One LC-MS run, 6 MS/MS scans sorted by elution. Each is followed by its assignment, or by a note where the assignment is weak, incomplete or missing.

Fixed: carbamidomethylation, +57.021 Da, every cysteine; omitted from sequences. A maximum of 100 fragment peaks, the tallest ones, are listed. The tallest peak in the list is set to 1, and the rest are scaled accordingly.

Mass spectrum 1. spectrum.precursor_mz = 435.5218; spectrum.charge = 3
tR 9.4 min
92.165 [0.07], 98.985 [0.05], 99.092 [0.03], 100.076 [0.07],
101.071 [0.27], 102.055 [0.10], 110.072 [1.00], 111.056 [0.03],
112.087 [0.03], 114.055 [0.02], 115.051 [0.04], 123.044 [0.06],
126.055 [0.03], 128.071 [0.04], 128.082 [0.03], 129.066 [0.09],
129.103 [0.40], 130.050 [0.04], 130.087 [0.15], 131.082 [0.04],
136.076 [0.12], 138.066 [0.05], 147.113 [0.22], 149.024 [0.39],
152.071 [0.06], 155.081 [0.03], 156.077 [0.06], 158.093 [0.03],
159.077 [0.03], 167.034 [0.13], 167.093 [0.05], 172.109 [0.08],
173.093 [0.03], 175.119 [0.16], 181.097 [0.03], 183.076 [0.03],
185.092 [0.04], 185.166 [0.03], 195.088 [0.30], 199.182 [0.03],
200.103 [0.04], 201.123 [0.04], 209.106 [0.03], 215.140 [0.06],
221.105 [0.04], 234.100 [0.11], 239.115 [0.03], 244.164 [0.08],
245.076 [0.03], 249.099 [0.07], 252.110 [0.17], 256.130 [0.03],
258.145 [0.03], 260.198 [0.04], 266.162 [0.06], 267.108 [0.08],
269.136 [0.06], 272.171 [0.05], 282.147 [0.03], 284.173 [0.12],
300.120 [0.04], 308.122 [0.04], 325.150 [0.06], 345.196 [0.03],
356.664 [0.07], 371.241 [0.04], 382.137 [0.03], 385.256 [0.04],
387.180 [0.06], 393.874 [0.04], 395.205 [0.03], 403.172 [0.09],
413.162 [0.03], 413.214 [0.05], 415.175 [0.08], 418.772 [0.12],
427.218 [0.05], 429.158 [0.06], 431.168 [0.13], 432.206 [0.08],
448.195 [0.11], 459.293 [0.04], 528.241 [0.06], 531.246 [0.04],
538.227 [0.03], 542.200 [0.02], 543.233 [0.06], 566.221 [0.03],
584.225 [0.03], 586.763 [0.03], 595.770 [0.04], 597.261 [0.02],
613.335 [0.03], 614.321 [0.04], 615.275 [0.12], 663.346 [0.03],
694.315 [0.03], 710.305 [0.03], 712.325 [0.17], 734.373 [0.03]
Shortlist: unknown
Observed mass: 1303.544 Da

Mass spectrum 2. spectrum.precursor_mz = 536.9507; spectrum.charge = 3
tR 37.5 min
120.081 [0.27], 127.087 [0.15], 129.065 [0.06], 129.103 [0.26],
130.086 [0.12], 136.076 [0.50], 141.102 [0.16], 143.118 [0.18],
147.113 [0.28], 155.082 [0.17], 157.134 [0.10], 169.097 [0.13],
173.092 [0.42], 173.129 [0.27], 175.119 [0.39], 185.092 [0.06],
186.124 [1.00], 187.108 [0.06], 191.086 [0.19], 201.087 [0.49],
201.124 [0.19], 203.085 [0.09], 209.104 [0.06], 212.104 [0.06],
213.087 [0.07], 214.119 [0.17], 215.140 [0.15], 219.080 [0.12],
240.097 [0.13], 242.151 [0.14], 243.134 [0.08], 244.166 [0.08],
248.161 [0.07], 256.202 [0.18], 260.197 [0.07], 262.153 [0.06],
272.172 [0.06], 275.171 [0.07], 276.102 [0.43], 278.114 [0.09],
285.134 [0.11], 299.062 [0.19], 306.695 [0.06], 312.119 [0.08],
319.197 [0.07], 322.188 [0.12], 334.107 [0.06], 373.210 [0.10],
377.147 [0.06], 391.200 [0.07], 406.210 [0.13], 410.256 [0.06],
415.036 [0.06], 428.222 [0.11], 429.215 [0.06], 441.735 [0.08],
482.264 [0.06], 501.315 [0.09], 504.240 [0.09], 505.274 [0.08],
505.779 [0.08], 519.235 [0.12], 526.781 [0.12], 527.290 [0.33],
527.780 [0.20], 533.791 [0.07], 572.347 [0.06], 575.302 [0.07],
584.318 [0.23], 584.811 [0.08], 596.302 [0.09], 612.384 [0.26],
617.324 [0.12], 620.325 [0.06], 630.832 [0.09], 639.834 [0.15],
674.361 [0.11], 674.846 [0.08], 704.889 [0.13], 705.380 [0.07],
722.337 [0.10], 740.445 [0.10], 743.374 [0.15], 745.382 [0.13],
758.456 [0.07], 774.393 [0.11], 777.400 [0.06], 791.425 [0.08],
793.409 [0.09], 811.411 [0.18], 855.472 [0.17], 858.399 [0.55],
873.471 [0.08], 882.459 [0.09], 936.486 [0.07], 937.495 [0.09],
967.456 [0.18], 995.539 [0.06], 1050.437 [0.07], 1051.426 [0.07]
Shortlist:
1. AELQTALAHTQQAAR (0.90)
Error: -4.8 ppm | Protein match: Golgin subfamily A member 2 (Golga2, Q921M4) | Species: Mus musculus | Observed mass: 1607.830 Da
Peak assignments:
  173.092 a2
  175.119 y1
  201.087 b2
  322.188 int. LAH
  406.210 y7 2+
  428.222 y4-NH3
  441.735 y8 2+
  533.791 y10 2+
  575.302 y11-H2O 2+
  584.318 y11 2+
  596.302 b6-H2O
  639.834 y12-NH3 2+
  674.361 y6
  704.889 y13 2+
  793.409 y7-H2O
  811.411 y7
  882.459 y8
  995.539 y9

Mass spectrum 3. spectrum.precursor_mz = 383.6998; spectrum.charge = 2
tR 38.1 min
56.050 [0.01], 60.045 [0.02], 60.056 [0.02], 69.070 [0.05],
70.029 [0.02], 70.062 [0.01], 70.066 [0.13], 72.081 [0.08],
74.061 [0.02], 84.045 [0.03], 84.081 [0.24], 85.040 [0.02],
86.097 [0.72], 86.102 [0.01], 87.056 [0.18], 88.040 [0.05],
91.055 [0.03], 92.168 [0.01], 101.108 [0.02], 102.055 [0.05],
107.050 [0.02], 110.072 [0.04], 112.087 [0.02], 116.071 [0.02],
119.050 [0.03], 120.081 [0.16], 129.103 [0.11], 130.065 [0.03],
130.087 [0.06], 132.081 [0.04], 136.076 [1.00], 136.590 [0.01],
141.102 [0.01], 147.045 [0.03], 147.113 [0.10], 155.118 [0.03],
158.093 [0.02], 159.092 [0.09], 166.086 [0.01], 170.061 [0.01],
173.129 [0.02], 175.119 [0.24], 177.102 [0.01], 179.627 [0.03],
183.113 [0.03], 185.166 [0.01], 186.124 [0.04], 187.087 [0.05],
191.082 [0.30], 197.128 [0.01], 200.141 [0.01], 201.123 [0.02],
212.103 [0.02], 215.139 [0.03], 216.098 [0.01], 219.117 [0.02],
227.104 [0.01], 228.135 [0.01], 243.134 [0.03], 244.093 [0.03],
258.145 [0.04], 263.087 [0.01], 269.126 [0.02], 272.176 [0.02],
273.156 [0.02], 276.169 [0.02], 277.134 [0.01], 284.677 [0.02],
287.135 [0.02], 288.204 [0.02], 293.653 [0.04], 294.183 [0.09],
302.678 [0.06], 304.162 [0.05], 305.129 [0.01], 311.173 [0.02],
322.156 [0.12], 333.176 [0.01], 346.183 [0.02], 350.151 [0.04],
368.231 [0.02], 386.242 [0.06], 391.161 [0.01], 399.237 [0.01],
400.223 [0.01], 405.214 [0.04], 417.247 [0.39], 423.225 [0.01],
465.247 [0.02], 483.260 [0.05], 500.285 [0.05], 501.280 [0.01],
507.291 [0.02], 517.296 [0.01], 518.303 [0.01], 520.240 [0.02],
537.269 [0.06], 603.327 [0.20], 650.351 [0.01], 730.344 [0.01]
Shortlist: no confident match
Observed mass: 765.385 Da

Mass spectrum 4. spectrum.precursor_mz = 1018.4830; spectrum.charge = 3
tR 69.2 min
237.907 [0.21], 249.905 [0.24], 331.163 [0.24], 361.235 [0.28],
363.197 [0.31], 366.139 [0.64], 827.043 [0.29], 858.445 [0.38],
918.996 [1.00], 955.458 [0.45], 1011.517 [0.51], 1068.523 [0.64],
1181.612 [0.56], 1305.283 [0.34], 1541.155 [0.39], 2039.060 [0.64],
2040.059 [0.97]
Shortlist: no confident match
Observed mass: 3052.427 Da

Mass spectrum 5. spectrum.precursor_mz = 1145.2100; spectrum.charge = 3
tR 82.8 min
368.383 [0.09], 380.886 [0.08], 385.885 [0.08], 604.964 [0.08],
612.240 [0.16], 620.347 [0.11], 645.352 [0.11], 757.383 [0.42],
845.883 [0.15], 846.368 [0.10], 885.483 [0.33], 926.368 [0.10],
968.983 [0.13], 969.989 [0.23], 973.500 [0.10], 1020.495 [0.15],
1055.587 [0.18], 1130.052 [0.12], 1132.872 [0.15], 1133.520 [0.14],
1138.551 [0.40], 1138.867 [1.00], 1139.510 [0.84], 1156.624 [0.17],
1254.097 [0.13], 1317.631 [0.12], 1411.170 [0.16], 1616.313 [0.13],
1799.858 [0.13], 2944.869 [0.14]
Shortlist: not identified
Observed mass: 3432.608 Da

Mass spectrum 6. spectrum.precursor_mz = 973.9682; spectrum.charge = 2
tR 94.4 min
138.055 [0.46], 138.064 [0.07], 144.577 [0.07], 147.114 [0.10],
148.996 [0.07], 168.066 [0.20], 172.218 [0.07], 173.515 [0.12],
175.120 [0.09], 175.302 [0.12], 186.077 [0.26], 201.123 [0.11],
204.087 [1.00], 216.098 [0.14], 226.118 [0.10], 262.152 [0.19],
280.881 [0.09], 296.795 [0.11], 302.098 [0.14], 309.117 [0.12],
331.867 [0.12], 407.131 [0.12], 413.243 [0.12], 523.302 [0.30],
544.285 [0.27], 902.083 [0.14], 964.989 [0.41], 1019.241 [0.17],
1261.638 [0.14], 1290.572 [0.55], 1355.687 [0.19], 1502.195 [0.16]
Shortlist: no peptide assigned
Observed mass: 1945.922 Da

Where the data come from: Taxonomy: Mus musculus. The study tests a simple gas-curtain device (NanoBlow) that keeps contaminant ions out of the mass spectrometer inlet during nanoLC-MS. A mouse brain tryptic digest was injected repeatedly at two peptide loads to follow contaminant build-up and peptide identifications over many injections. The sample: material: brain tryptic digest; dose: 100 ng peptide injected. Proteolytic enzyme: trypsin. Instrument: Q Exactive (fragmentation by HCD).